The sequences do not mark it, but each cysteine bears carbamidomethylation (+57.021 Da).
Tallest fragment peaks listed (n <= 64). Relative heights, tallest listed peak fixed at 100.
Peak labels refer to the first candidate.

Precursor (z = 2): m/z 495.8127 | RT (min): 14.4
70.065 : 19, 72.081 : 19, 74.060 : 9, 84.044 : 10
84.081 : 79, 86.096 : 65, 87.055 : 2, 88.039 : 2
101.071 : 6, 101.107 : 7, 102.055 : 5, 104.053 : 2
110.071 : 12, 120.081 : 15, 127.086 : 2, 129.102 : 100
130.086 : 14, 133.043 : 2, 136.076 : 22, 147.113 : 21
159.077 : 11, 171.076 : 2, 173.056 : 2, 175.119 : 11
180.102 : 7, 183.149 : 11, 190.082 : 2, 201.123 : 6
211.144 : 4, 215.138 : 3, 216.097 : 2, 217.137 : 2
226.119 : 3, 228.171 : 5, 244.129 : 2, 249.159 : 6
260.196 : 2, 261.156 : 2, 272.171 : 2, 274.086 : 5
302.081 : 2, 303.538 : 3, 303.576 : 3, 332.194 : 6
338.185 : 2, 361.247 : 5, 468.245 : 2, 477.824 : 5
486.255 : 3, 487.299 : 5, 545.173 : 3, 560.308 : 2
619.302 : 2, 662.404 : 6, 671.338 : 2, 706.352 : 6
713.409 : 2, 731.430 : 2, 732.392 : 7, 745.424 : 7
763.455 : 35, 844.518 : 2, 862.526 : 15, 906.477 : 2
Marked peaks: y1 (147.113) | y2 (260.196) | y3 (361.247) | y6 (662.404) | y7 (763.455) | y8 (862.526) | b2 (228.171) | b7 (731.430) | b8 (844.518) | y1-H2O (129.102) | y1-NH3 (130.086) | b2-NH3 (211.144) | a1 (101.107) | precursor-NH3++ (487.299) | immonium V (72.081) | immonium T (74.060) | immonium K-NH3 (84.081) | immonium L/I (86.096)
Leading candidate: KVTSTLTIK
Reliability: 99%
Mods: none; Elemental formula: C44H83N11O14; Monoisotopic mass: 989.6121 Da; Error: -1.3 ppm; Intensity explained: 63%; Precursor neutral mass: 989.611 Da; Specificity: one end was not made by the enzyme

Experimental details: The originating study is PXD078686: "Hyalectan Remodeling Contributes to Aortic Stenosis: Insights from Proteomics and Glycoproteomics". Biological source: Homo sapiens. Human aortic valve leaflets from heart transplant donors (controls) and from patients with calcific aortic valve disease, the latter split into noncalcified and calcified regions, were profiled by extracellular matrix proteomics to study hyalectan remodelling. This dataset holds the guanidine hydrochloride (core matrisome) extracts. The sample: material: aortic valve leaflet; extract: 4 M guanidine hydrochloride extract (core matrisome), deglycosylated. The proteins were cleaved with trypsin. Note that the data were acquired on Q Exactive HF with HCD fragmentation.